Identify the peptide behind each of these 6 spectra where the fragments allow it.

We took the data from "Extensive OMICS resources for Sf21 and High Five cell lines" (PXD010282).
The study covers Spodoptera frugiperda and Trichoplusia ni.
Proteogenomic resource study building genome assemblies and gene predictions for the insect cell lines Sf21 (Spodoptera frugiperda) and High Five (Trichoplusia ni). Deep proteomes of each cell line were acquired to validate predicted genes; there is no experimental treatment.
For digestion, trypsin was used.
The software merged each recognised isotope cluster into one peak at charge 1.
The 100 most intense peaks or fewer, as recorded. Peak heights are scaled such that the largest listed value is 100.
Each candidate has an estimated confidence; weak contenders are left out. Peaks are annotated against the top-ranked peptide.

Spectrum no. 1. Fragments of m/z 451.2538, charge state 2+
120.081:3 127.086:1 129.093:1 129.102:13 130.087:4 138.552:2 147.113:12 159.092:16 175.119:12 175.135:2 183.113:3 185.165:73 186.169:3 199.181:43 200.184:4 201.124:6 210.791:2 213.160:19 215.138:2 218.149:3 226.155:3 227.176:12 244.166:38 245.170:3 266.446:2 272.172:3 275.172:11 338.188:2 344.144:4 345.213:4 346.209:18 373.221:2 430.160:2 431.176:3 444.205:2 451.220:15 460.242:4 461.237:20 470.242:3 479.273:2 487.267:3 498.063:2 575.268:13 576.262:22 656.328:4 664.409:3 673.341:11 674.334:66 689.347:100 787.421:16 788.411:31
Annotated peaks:
| m/z | ion |
|---|---|
| 147.113 | y1+ |
| 218.149 | y2+ |
| 275.172 | y3+ |
| 346.209 | y4+ |
| 461.237 | y5+ |
| 576.262 | y6+ |
| 689.347 | y7+ |
| 788.411 | y8+ |
| 213.160 | b2+ |
| 129.102 | y1-H2O+ |
| 130.087 | y1-NH3+ |
| 201.124 | y2-NH3+ |
| 444.205 | y5-NH3+ |
| 185.165 | a2+ |
| 344.144 | int. LDD |
| 186.169 | a2+ isotope |
Best hit: LVLDDAGAK, probability 99%

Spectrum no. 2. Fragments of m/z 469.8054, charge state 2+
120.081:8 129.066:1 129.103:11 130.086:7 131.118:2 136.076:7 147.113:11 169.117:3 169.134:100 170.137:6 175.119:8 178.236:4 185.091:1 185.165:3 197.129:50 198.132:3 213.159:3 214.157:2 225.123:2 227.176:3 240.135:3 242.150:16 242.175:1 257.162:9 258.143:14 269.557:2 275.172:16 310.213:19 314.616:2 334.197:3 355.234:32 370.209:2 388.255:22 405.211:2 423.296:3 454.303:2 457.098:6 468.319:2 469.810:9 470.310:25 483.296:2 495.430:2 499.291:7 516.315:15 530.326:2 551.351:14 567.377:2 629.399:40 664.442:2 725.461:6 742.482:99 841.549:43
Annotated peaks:
| m/z | ion |
|---|---|
| 147.113 | y1+ |
| 275.172 | y2+ |
| 388.255 | y3+ |
| 516.315 | y4+ |
| 629.399 | y5+ |
| 742.482 | y6+ |
| 841.549 | y7+ |
| 197.129 | b2+ |
| 310.213 | b3+ |
| 423.296 | b4+ |
| 551.351 | b5+ |
| 664.442 | b6+ |
| 129.103 | y1-H2O+ |
| 130.086 | y1-NH3+ |
| 257.162 | y2-H2O+ |
| 258.143 | y2-NH3+ |
| 499.291 | y4-NH3+ |
| 725.461 | y6-NH3+ |
| 169.134 | a2+ |
| 185.165 | int. VI-CO |
| 213.159 | int. VI |
| 214.157 | int. LQ-CO |
| 227.176 | int. IL |
| 242.150 | int. LQ |
| 355.234 | int. ILQ |
| 370.209 | int. QIQ |
| 454.303 | int. VILQ |
| 468.319 | int. ILQI |
| 483.296 | int. LQIQ |
| 170.137 | a2+ isotope |
| 198.132 | b2+ isotope |
Best hit: PVILQIQK, probability 90%

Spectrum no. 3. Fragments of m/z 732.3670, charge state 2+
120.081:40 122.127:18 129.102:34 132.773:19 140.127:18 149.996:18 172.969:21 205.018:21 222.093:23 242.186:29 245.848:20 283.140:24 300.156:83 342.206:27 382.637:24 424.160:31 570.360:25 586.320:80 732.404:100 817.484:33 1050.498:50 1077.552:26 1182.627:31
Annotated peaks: nothing assigned
Best hit: no peptide assigned

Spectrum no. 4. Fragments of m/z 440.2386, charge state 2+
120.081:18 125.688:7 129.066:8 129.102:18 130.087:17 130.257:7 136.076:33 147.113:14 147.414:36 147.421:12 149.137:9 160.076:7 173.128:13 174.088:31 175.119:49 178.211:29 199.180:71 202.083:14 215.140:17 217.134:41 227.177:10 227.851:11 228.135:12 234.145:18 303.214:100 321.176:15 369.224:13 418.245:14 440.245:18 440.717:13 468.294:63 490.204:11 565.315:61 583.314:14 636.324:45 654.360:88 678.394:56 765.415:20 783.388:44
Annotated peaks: nothing assigned
Best hit: no confident match

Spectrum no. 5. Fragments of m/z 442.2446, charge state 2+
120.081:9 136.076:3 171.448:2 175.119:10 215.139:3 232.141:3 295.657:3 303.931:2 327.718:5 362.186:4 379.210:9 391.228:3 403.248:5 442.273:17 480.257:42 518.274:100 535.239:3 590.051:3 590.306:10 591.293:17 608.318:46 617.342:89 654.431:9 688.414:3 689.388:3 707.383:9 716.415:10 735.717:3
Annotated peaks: nothing assigned
Best hit: none found

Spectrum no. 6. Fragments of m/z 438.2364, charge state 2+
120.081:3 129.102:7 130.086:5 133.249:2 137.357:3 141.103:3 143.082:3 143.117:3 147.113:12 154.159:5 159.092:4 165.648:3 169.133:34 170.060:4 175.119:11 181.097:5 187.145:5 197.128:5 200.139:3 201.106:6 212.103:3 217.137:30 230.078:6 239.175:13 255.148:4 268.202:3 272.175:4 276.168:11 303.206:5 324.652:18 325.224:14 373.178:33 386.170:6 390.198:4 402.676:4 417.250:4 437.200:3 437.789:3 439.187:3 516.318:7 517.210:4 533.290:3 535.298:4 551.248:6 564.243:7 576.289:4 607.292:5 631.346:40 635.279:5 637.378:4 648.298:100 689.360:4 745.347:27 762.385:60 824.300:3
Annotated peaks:
| m/z | ion |
|---|---|
| 147.113 | y1+ |
| 303.206 | y3+ |
| 417.250 | y4+ |
| 516.318 | y5+ |
| 631.346 | y6+ |
| 762.385 | y7+ |
| 129.102 | y1-H2O+ |
| 130.086 | y1-NH3+ |
| 745.347 | y7-NH3+ |
| 373.178 | y7-NH3++ |
| 217.137 | a2+ |
| 386.170 | int. DVNG |
Best hit: IMDVNGVK, probability 95%